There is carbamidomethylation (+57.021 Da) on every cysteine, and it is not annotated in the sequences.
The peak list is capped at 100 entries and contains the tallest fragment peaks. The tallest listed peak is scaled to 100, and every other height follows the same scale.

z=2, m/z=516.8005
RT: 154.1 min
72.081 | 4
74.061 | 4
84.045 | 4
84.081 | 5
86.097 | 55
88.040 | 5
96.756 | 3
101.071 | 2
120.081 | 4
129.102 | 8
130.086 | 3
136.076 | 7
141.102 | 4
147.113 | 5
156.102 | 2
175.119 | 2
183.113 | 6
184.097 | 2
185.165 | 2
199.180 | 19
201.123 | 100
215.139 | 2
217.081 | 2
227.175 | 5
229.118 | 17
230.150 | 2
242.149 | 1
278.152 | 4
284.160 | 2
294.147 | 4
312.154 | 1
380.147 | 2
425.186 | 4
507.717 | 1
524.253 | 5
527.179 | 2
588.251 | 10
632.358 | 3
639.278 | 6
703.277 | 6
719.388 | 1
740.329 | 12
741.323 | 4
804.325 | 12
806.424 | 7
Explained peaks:
  84.081 immonium K-NH3
  86.097 immonium L/I
  88.040 immonium D
  129.102 y1-H2O
  130.086 y1-NH3
  147.113 y1
  199.180 a2
  227.175 b2
  632.358 y6
  719.388 y7
  806.424 y8
Rank 1: LLSSGLDLSK - 0.90
Chemical formula: C45H81N11O16
Monoisotopic mass: 1031.5863 Da
Intensity explained: 32%
Bonds covered: 4 of 9
Observed mass: 1031.586 Da
Residues the ladder does not order: G5-S9
Another precursor seems to contribute: DLTDYM(+15.99)MK (2+, m/z 516.72): b2 229.118, y2 278.152, y3 425.186, y4 588.251, y5 703.277, y6 804.325

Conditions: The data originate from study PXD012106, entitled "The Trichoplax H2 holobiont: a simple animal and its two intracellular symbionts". Sampled organism(s): Trichoplax sp. H2. Recorded for this sample: material: whole animals. Digest: trypsin. Fragmentation: HCD; instrument: Q Exactive.